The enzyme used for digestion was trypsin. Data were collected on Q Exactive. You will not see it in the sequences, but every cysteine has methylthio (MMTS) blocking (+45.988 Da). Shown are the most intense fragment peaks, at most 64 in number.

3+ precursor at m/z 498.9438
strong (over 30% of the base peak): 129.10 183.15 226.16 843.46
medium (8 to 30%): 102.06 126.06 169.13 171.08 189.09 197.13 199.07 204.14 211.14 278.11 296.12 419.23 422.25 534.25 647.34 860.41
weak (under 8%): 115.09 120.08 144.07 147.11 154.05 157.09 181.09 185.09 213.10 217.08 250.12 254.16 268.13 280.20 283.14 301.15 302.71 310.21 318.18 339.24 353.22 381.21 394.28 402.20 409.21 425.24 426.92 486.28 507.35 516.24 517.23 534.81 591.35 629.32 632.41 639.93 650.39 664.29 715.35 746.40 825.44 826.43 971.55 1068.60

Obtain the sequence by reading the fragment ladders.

The precursor sits at m/z 498.9438 with charge 3+, so the neutral mass is 1493.810 Da.

y ladder as read from the C-terminus, with water plus a proton (19.018) as the base:
y1 147.11: +128.09 = K
y2 204.14: +57.03 = G
y3 318.18: +114.04 = N
y4 419.23: +101.05 = T
y5 534.25: +115.02 = D
y6 647.34: +113.09 = L/I
y7 746.40: +99.06 = V
y8 843.46: +97.06 = P
y9 971.55: +128.09 = K
y10 1068.60: +97.05 = P
Last y -> MH+ (whole peptide): 426.22 = an unresolved gap

These steps get as far as <gap 426.22>PKPVLDTNGK, leaving the gaps open. Any L could be I.

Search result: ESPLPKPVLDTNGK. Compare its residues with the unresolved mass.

ESPL weighs 426.211, for the gap of 426.22.
Total: 1493.809 Da calculated, 1493.810 Da from the precursor.

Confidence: confident
Peak labels: a1 (102.06), y1-H2O (129.10), y1 (147.11), int(PV-CO) (169.13), int(PL-CO) (183.15), a2 (189.09), int(PV) (197.13), b2-H2O (199.07), y2 (204.14), int(PL) (211.14), b2 (217.08), int(PK) (226.16), b3-H2O (296.12), y3-NH3 (301.15), int(PVL) (310.21), y3 (318.18), int(LPK) (339.24), y4-NH3 (402.20), b4-H2O (409.21), y4 (419.23), int(PVLD) (425.24), y12³⁺ (426.92), y9²⁺ (486.28), y5-H2O (516.24), y5-NH3 (517.23), y5 (534.25), y10²⁺ (534.81), y11²⁺ (591.35), y6-H2O (629.32), int(PLPKPV) (632.41), y6 (647.34), int(PKPVLD) (650.39), y7 (746.40), y8-H2O (825.44), y8-NH3 (826.43), y8 (843.46), y9 (971.55), y10 (1068.60)